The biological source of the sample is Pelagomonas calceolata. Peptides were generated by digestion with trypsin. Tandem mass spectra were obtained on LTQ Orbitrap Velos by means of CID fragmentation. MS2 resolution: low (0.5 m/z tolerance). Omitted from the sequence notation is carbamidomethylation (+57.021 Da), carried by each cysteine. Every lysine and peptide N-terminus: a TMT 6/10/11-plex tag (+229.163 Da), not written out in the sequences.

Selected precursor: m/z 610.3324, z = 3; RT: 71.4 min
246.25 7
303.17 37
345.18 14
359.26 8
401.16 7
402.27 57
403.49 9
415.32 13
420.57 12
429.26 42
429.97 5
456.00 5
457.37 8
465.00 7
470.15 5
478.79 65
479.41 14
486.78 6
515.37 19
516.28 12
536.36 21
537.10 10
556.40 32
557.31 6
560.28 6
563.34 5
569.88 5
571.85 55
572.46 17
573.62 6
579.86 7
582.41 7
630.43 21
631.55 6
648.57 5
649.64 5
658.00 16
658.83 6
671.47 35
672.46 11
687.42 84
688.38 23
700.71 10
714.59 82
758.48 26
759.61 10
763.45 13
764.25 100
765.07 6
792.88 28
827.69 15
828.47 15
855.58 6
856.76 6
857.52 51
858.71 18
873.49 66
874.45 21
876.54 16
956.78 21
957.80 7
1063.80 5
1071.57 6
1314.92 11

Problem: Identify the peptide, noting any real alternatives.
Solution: NLVDWVDAGDIVGAR (confident, 99%)

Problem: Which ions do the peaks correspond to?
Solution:
y2	246.25
y3	303.17
y4	402.27
y5	515.37
y6	630.43
y7	687.42
y8	758.48
y9	873.49
y10 2+	486.78
y11 2+	579.86
b2	457.37
b3	556.40
b4	671.47
b5	857.52
b7	1071.57
b7 2+	536.36
b8 2+	571.85
b10 2+	658.00
b11 2+	714.59
b12 2+	764.25
b13 2+	792.88
a2	429.26
b3 13C	557.31
y6 13C	631.55
b4 13C	672.46
y7 13C	688.38
y8 13C	759.61
b5 13C	858.71
y9 13C	874.45

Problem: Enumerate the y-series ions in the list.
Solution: y2, y3, y4, y5, y6, y7, y8, y9, y10 and y11.